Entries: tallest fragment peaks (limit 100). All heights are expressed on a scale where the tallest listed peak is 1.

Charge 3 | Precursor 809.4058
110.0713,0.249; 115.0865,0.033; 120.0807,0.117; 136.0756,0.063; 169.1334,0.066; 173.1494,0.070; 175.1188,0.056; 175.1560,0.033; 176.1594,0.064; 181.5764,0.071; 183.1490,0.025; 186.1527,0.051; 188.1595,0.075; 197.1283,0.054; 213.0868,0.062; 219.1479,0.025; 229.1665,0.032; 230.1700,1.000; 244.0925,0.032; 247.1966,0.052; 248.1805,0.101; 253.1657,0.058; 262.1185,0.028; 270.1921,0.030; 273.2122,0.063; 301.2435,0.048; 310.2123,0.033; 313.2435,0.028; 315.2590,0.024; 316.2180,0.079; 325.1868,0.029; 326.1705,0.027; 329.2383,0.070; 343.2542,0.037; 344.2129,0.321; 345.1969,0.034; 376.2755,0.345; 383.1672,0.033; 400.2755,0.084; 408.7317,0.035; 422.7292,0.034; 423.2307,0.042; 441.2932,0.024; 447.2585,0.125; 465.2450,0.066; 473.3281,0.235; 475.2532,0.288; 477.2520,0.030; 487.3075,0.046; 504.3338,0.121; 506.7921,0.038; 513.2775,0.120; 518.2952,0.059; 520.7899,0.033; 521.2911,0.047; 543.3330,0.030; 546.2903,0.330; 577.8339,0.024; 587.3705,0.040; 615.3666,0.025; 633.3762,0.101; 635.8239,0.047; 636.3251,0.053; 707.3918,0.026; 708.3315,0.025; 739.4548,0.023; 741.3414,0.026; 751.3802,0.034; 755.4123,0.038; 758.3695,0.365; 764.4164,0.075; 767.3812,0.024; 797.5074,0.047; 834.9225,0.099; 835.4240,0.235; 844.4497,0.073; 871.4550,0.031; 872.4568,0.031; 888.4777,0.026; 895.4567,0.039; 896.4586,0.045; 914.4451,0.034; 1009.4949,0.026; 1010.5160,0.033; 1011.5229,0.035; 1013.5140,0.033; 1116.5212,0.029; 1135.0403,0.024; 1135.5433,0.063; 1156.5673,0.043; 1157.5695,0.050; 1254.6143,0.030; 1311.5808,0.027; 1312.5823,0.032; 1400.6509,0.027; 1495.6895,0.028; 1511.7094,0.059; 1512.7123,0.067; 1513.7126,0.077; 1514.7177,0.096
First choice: [TMT6plex]-NMAPDLRQDFNMMEQK[TMT6plex]
Confidence: very strong
PTMs: a TMT 6/10/11-plex tag on the N-terminus and a TMT 6/10/11-plex tag on K16; Elemental formula: C97[13C]8H170N26[15N]2O31S3; Theoretical neutral mass: 2425.1958 Da; Explained intensity: 53%; Cleavages seen: 12 of 15; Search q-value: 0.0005; Protein: Alpha-adducin (Add1, Q9QYC0); Residues: 40-55; Measured neutral mass: 2425.196 Da; Stretches of unproven order: P4-D5, R7-D9
Peak assignments:
m/z 120.0807: imm F
m/z 230.1700: tag ion
m/z 316.2180: a1
m/z 326.1705: int. PDL
m/z 344.2129: b1
m/z 376.2755: y1
m/z 447.2585: a2
m/z 475.2532: b2
m/z 487.3075: y2-NH3
m/z 504.3338: y2
m/z 513.2775: int. DLRQ
m/z 518.2952: a3
m/z 546.2903: b3
m/z 615.3666: y3-H2O
m/z 633.3762: y3
m/z 635.8239: b9^2+
m/z 636.3251: b9^2+ isotope
m/z 741.3414: b5-NH3
m/z 758.3695: b5
m/z 764.4164: y4
m/z 834.9225: y11^2+
m/z 871.4550: b6
m/z 872.4568: b6 isotope
m/z 895.4567: y5
m/z 896.4586: y5 isotope
m/z 1009.4949: y6
m/z 1156.5673: y7
m/z 1157.5695: y7 isotope
m/z 1514.7177: b11-NH3

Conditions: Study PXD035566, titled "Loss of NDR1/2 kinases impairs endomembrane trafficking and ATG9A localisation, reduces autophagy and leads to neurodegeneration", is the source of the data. Source species: Mus musculus. Recorded for this sample: strain: C57BL/6J background; material: hippocampus; time: postnatal day 20; extract: total proteome (phospho-enrichment flow-through), high-pH reversed-phase fraction; tmt mix: 5 control and 5 Ndr1/2 double knockout hippocampi; fraction: high-pH fraction 4. Proteins were subjected to digestion with trypsin. Mass spectrometer Orbitrap Eclipse, fragmentation HCD.